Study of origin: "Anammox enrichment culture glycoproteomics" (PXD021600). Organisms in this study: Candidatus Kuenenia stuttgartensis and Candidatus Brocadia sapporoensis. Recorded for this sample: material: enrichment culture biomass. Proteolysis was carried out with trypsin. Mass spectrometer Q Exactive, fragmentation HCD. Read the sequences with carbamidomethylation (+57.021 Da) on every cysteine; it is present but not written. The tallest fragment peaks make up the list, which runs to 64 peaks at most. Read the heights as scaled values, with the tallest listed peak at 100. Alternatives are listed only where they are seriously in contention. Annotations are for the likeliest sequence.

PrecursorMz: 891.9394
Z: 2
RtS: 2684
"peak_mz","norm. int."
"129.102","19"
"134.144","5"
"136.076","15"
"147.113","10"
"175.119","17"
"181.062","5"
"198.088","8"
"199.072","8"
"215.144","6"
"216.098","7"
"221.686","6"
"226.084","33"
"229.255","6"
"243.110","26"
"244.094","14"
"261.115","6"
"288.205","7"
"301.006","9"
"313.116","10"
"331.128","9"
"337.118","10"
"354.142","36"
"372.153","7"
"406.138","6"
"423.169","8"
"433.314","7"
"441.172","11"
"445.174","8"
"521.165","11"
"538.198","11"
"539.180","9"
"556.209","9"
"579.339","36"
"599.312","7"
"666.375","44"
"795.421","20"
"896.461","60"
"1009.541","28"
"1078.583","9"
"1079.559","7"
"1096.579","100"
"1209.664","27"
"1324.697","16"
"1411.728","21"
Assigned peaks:
175.119	y1
288.205	y2
579.339	y5
666.375	y6
795.421	y7
896.461	y8
1009.541	y9
1096.579	y10
1209.664	y11
1324.697	y12
1411.728	y13
244.094	b2
372.153	b3
1078.583	y10-H2O
1079.559	y10-NH3
226.084	b2-H2O
354.142	b3-H2O
441.172	b4-H2O
556.209	b5-H2O
216.098	a2
243.110	internal NQ
313.116	internal QSD-H2O
331.128	internal QSD
445.174	internal NQSD
Suggested sequence: ENQSDISLTESPGHLR
Estimated probability: 99%
PTMs: none; Monoisotopic mass: 1781.8544 Da; Cleavages seen: 12 of 15; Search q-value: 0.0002; Source protein: Ammonium transport protein amtB (amtB/amt1, Q1PV65); Taxon: Kuenenia stuttgartiensis; Neutral mass: 1781.864 Da; Stretches of unproven order: E1-N2, P12-H14